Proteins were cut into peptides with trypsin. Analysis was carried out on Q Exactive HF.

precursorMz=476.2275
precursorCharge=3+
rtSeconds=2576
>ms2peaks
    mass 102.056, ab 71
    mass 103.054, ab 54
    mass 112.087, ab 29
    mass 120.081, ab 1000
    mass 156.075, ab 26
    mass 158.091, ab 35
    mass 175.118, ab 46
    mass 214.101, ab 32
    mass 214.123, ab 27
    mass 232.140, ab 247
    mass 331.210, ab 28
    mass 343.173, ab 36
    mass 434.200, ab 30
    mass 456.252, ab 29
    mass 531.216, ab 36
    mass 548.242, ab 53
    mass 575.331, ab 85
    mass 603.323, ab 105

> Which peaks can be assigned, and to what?
175.118 y1, 232.140 y2, 434.200 y4, 548.242 y5, 343.173 b3, 456.252 b4, 603.323 b5, 158.091 y1-NH3, 531.216 y5-NH3, 575.331 a5, 102.056 imm. E, 112.087 imm. R-NH3, 120.081 imm. F

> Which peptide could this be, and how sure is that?
GREIFFENSDGR
Match probability: 0.99